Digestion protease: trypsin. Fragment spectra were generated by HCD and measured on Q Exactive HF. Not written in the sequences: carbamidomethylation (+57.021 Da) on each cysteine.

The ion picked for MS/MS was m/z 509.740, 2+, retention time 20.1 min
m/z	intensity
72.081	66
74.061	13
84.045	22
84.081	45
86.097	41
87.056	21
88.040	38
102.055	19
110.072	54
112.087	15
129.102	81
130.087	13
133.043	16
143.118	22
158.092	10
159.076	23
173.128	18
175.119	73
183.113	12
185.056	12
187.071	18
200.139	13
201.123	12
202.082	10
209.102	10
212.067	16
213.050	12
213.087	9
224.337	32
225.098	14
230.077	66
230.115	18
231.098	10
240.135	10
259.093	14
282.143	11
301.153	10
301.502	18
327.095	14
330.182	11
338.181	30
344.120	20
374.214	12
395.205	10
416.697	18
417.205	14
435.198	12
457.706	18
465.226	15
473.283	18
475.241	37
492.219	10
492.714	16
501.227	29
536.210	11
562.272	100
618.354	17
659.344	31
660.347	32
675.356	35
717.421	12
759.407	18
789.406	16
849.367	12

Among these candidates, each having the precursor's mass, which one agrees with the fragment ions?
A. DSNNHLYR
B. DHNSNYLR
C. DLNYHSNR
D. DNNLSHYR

Candidate D. Compare the matched b and y ions: 2 for A, 1 for B, 1 for C and 9 for D.

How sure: confident, 99%
Peak assignments:
Imm-L/I 86.097
Imm-N 87.056
a(1) 88.040
Imm-H 110.072
Imm-R-NH3 112.087
y(1)-NH3 158.092
int. LS-CO 173.128
y(1) 175.119
int. LS-H2O 183.113
int. LS 201.123
a(2) 202.082
b(2)-H2O 212.067
b(2)-NH3 213.050
int. SH 225.098
b(2) 230.077
b(3)-NH3 327.095
y(2) 338.181
b(3) 344.120
y(6)++ 395.205
y(3) 475.241
precursor-NH3++ 501.227
y(4) 562.272
y(5) 675.356
y(6) 789.406